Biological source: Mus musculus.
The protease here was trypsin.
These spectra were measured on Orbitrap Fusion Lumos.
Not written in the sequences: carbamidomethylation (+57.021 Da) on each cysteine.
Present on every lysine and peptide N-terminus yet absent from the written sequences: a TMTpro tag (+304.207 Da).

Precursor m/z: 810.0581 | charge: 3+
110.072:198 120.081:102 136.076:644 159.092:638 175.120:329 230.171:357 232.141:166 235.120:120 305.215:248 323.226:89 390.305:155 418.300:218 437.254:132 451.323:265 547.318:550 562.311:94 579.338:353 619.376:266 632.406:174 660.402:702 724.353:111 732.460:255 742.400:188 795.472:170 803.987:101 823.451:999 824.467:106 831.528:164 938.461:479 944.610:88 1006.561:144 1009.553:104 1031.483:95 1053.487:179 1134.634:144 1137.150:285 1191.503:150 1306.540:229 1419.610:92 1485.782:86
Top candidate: AGNLYWIDCCEYPHIGR
P(correct): 0.99
Precursor error: +4.1 ppm
Matched intensity: 63%
Bonds covered: 11 of 16
Protein match: Low-density lipoprotein receptor-related protein 1B (Lrp1b, Q9JI18)
Position in protein: 3141-3157
Organism: Mus musculus
Neutral mass: 2427.152 Da
Peaks accounted for:
- 823.451: b5
- 660.402: b4
- 136.076: immonium Y
- 159.092: immonium W
- 547.318: b3
- 579.338: y5
- 175.120: y1
- 305.215: tag ion
- 1306.540: y10
- 110.072: immonium H
- 742.400: y6
- 632.406: a4
- 795.472: a5
- 232.141: y2
- 1191.503: y9
- 235.120: int PH
- 1009.553: b6
- 1031.483: y8
- 562.311: y5-NH3
- 1419.610: y11
Probable second peptide in the scan: ISNIVIKDDVASEVYR [z=3] - y3 437.254, b3 619.376, b4 732.460, b5 831.528, y8 938.461, b6 944.610, y9 1053.487, y10 1485.782